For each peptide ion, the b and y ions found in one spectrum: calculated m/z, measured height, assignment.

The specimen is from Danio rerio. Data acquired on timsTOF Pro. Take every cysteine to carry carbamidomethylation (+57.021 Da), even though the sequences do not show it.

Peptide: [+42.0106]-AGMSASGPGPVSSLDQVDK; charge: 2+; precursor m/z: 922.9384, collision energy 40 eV
262.140 Th / 100 (y2)
302.117 Th / 46 (b3)
361.208 Th / 19 (y3)
389.149 Th / 39 (b4)
460.186 Th / 41 (b5)
489.267 Th / 48 (y4)
547.218 Th / 89 (b6)
604.294 Th / 76 (y5)
717.378 Th / 37 (y6)
758.314 Th / 43 (b9)
804.410 Th / 39 (y7)
891.442 Th / 78 (y8)
954.435 Th / 67 (b11)
1087.563 Th / 37 (y10)
1144.584 Th / 37 (y11)
1241.637 Th / 54 (y12)
1298.659 Th / 61 (y13)
1385.691 Th / 17 (y14)

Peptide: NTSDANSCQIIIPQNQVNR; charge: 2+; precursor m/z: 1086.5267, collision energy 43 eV
289.162 Th / 8 (y2)
388.230 Th / 19 (y3)
418.157 Th / 25 (b4)
489.194 Th / 14 (b5)
516.289 Th / 27 (y4)
603.237 Th / 29 (b6)
630.332 Th / 33 (y5)
690.269 Th / 18 (b7)
758.390 Th / 12 (y6)
850.300 Th / 12 (b8)
855.443 Th / 100 (y7)
968.527 Th / 18 (y8)
978.358 Th / 18 (b9)
1081.611 Th / 14 (y9)
1091.442 Th / 24 (b10)
1194.695 Th / 16 (y10)
1204.526 Th / 18 (b11)
1317.610 Th / 12 (b12)

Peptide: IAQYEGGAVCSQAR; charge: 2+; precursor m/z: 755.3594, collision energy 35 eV
246.156 Th / 26 (y2)
313.187 Th / 77 (b3)
374.215 Th / 21 (y3)
461.247 Th / 61 (y4)
476.250 Th / 63 (b4)
605.293 Th / 54 (b5)
621.277 Th / 100 (y5)
662.314 Th / 23 (b6)
719.336 Th / 5 (b7)
720.346 Th / 64 (y6)
790.373 Th / 12 (b8)
791.383 Th / 25 (y7)
848.404 Th / 62 (y8)
889.441 Th / 26 (b9)
905.426 Th / 100 (y9)
1034.468 Th / 40 (y10)
1049.472 Th / 17 (b10)
1197.532 Th / 30 (y11)
1264.563 Th / 17 (b12)
1325.590 Th / 5 (y12)

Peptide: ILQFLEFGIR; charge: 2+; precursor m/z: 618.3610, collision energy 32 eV
345.224 Th / 17 (y3)
355.234 Th / 37 (b3)
492.293 Th / 61 (y4)
502.302 Th / 6 (b4)
615.386 Th / 29 (b5)
621.336 Th / 100 (y5)
734.420 Th / 38 (y6)
744.429 Th / 40 (b6)
881.488 Th / 39 (y7)
1009.547 Th / 68 (y8)
1122.631 Th / 30 (y9)

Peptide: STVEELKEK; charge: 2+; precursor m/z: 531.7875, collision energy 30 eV
288.155 Th / 38 (b3)
404.250 Th / 41 (y3)
417.198 Th / 38 (b4)
517.334 Th / 21 (y4)
546.241 Th / 36 (b5)
646.377 Th / 100 (y5)
659.325 Th / 18 (b6)
775.420 Th / 47 (y6)
874.488 Th / 19 (y7)
975.536 Th / 32 (y8)

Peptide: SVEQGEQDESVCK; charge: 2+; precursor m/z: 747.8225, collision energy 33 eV
187.108 Th / 36 (b2)
307.143 Th / 59 (y2)
316.150 Th / 74 (b3)
406.212 Th / 70 (y3)
444.209 Th / 100 (b4)
493.244 Th / 78 (y4)
501.230 Th / 39 (b5)
622.286 Th / 78 (y5)
630.273 Th / 15 (b6)
737.313 Th / 58 (y6)
865.372 Th / 53 (y7)
994.415 Th / 16 (y8)
1002.401 Th / 24 (b9)
1051.436 Th / 32 (y9)
1179.495 Th / 45 (y10)
1308.537 Th / 14 (y11)
1348.532 Th / 49 (b12)

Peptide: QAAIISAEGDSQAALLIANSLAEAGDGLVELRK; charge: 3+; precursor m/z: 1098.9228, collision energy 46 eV
271.140 Th / 78 (b3)
273.174 Th / 61 (y4++)
384.224 Th / 66 (b4)
416.298 Th / 40 (y3)
497.308 Th / 26 (b5)
545.341 Th / 36 (y4)
584.340 Th / 19 (b6)
629.344 Th / 100 (y12++)
655.377 Th / 10 (b7)
784.420 Th / 38 (b8)
786.423 Th / 52 (y15++)
814.515 Th / 14 (y7)
821.942 Th / 66 (y16++)
841.441 Th / 52 (b9)
878.484 Th / 55 (y17++)
929.541 Th / 48 (y8)
935.026 Th / 43 (y18++)
956.468 Th / 70 (b10)
986.563 Th / 32 (y9)
1043.500 Th / 10 (b11)
1057.600 Th / 23 (y10)
1186.643 Th / 41 (y11)
1227.664 Th / 12 (y24++)
1256.174 Th / 12 (y25++)
1257.680 Th / 35 (y12)
1320.696 Th / 39 (y26++)
1356.214 Th / 10 (y27++)
1399.730 Th / 24 (y28++)
1456.272 Th / 55 (y29++)
1457.796 Th / 38 (y14)

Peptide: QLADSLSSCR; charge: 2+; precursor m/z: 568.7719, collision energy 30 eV
242.150 Th / 8 (b2)
313.187 Th / 36 (b3)
335.150 Th / 12 (y2)
422.182 Th / 19 (y3)
428.214 Th / 13 (b4)
509.214 Th / 100 (y4)
515.246 Th / 8 (b5)
622.298 Th / 55 (y5)
709.330 Th / 48 (y6)
824.357 Th / 55 (y7)
895.394 Th / 23 (y8)
1008.478 Th / 11 (y9)